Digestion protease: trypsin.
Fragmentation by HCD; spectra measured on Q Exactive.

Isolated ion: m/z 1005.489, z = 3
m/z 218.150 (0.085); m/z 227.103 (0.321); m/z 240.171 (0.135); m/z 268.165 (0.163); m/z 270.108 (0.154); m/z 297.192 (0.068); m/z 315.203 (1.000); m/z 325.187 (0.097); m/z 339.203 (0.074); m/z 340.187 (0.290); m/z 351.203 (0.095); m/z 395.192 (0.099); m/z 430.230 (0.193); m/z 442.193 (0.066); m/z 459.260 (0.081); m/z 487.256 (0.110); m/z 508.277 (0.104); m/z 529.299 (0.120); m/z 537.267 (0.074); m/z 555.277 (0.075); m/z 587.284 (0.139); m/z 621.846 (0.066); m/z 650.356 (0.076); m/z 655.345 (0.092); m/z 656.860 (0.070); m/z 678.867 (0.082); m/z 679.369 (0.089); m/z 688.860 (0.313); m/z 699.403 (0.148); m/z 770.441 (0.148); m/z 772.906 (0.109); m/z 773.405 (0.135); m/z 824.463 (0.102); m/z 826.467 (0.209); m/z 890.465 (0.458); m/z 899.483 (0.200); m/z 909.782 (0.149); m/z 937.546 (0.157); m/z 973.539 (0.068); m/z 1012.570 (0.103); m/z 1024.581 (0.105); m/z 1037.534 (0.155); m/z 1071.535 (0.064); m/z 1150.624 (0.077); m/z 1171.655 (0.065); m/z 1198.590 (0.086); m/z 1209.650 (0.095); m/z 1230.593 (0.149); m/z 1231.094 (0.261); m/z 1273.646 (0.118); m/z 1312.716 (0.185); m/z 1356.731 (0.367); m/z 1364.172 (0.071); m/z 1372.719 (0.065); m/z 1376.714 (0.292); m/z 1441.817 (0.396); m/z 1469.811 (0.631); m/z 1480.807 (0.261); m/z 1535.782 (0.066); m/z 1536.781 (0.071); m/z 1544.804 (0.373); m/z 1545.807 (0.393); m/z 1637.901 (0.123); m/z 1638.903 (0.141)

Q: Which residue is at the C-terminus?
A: K, that is, lysine.

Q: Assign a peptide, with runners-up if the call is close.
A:
  ASEPGIGFDAYNEKYVNM[Oxidation]IEAGIVDPAK (high, 99%)

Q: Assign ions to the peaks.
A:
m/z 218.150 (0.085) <y2>; m/z 227.103 (0.321) <?>; m/z 240.171 (0.135) <?>; m/z 268.165 (0.163) <internal PGI>; m/z 270.108 (0.154) <b3-H2O>; m/z 297.192 (0.068) <y3-H2O>; m/z 315.203 (1.000) <y3>; m/z 325.187 (0.097) <internal PGIG>; m/z 339.203 (0.074) <?>; m/z 340.187 (0.290) <?>; m/z 351.203 (0.095) <?>; m/z 395.192 (0.099) <?>; m/z 430.230 (0.193) <y4>; m/z 442.193 (0.066) <b5>; m/z 459.260 (0.081) <?>; m/z 487.256 (0.110) <?>; m/z 508.277 (0.104) <?>; m/z 529.299 (0.120) <y5>; m/z 537.267 (0.074) <b6-H2O>; m/z 555.277 (0.075) <b6>; m/z 587.284 (0.139) <internal PGIGFD>; m/z 621.846 (0.066) <?>; m/z 650.356 (0.076) <?>; m/z 655.345 (0.092) <?>; m/z 656.860 (0.070) <?>; m/z 678.867 (0.082) <?>; m/z 679.369 (0.089) <?>; m/z 688.860 (0.313) <?>; m/z 699.403 (0.148) <y7>; m/z 770.441 (0.148) <y8>; m/z 772.906 (0.109) <?>; m/z 773.405 (0.135) <?>; m/z 824.463 (0.102) <?>; m/z 826.467 (0.209) <?>; m/z 890.465 (0.458) <?>; m/z 899.483 (0.200) <y9>; m/z 909.782 (0.149) <y25³⁺>; m/z 937.546 (0.157) <?>; m/z 973.539 (0.068) <?>; m/z 1012.570 (0.103) <y10>; m/z 1024.581 (0.105) <?>; m/z 1037.534 (0.155) <?>; m/z 1071.535 (0.064) <?>; m/z 1150.624 (0.077) <?>; m/z 1171.655 (0.065) <?>; m/z 1198.590 (0.086) <y22-CH4SO²⁺>; m/z 1209.650 (0.095) <y12-CH4SO>; m/z 1230.593 (0.149) <y22²⁺>; m/z 1231.094 (0.261) <y22²⁺ 13C>; m/z 1273.646 (0.118) <y12>; m/z 1312.716 (0.185) <?>; m/z 1356.731 (0.367) <?>; m/z 1364.172 (0.071) <y25²⁺>; m/z 1372.719 (0.065) <y13>; m/z 1376.714 (0.292) <?>; m/z 1441.817 (0.396) <?>; m/z 1469.811 (0.631) <?>; m/z 1480.807 (0.261) <?>; m/z 1535.782 (0.066) <y14>; m/z 1536.781 (0.071) <y14 13C>; m/z 1544.804 (0.373) <?>; m/z 1545.807 (0.393) <?>; m/z 1637.901 (0.123) <?>; m/z 1638.903 (0.141) <?>